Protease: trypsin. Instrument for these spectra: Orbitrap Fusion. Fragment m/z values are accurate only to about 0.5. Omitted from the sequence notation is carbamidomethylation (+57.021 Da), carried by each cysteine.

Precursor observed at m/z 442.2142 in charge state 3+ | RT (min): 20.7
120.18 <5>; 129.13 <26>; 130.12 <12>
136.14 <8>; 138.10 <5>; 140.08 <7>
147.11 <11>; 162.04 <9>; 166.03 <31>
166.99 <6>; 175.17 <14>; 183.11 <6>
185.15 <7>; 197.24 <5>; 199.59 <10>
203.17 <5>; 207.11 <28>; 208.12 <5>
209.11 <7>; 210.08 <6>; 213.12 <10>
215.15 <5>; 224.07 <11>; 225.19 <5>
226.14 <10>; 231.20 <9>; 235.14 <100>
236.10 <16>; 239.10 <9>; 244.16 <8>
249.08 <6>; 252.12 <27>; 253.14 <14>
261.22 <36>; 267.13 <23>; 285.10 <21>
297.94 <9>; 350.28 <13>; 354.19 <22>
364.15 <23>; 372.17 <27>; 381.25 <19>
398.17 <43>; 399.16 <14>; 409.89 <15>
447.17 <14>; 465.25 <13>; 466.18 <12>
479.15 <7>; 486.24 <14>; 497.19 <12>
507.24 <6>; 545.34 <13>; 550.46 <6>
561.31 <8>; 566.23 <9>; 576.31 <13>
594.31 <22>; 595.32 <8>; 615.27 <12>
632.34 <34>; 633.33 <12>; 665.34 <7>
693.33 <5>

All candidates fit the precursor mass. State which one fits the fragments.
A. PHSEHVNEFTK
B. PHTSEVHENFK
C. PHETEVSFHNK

The peptide is PHETEVSFHNK (C). Count of matched b and y ions: 6 for A, 3 for B and 12 for C.

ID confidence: near certain
Explained peaks: 120.18 = Imm-F, 129.13 = y1-H2O, 147.11 = y1, 199.59 = y3++, 207.11 = a2, 235.14 = b2, 244.16 = y2-NH3, 261.22 = y2, 297.94 = b5++, 364.15 = b3, 381.25 = y3-NH3, 398.17 = y3, 399.16 = y3 isotope, 465.25 = b4, 545.34 = y4, 576.31 = b5-H2O, 594.31 = b5, 595.32 = b5 isotope, 632.34 = y5, 633.33 = y5 isotope, 693.33 = b6